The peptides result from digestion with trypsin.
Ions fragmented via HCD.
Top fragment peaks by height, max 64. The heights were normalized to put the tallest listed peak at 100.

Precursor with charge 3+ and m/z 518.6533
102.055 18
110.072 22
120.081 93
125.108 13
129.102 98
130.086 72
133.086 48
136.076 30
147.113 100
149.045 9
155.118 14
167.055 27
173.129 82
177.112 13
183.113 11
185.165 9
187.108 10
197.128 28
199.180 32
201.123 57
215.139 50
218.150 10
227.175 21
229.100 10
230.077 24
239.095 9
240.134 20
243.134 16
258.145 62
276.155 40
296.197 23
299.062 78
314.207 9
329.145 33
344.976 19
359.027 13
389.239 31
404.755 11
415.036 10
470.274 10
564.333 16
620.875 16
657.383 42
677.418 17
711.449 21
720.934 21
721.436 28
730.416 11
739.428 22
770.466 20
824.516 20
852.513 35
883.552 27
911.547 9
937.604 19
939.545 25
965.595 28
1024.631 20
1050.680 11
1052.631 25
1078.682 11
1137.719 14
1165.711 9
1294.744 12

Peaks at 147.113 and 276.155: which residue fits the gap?
The match is glutamate (E): gap 129.042, residue mass 129.043.

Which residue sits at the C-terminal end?
Lysine [K].

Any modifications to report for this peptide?
No reportable modification.

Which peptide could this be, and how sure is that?
LSLILRQPMILEK
Estimated confidence: 0.99

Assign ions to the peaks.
[(147.113, "y1"), (276.155, "y2"), (389.239, "y3"), (730.416, "y6"), (564.333, "y9^2"), (620.875, "y10^2"), (677.418, "y11^2"), (720.934, "y12^2"), (201.123, "b2"), (314.207, "b3"), (1052.631, "b9"), (1165.711, "b10"), (129.102, "y1-H2O"), (130.086, "y1-NH3"), (258.145, "y2-H2O"), (183.113, "b2-H2O"), (296.197, "b3-H2O"), (173.129, "a2"), (1024.631, "a9"), (1137.719, "a10"), (102.055, "immonium E"), (721.436, "y12^2 13C")]